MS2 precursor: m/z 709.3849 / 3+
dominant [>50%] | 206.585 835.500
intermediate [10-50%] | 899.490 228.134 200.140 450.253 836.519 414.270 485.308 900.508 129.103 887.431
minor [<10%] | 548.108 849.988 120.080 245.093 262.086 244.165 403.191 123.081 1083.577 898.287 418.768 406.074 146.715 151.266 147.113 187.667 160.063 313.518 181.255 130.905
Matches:
1. NIENM[+15.9949]IGVVQIPM[+15.9949]GIAGPLK: very likely
Mods: oxidation on M5 and oxidation on M13
Mass error: +2.5 ppm
Explained intensity: 47%
Bonds covered: 6 of 19
Protein match: 3-hydroxy-3-methylglutaryl coenzyme A reductase (PF1848, Q8TZX7)
Position in protein: 64-83
Species: Pyrococcus furiosus
Precursor neutral mass: 2125.133 Da
Fragment matches: 129.10 y1-18 | 147.11 y1 | 200.14 a2 | 228.13 b2 | 414.27 y4 | 450.25 y9(2+) | 485.31 y5 | 835.50 y9-64 | 887.43 b8 | 899.49 y9

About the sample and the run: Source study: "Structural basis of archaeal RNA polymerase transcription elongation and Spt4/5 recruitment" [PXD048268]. The sample was taken from Pyrococcus furiosus. Sample details: strain: HisOnly; material: His-tag affinity eluate from cell lysate; genotype: plasmid expressing 6xHis-tag only; treatment: pulldown bait: His-tag only (control); time: 12 hours growth; medium: half-strength SME with yeast extract, peptone, pyruvate; setting: 95 °C, anaerobic. Proteolytic enzyme: trypsin. The instrument was Q Exactive HF.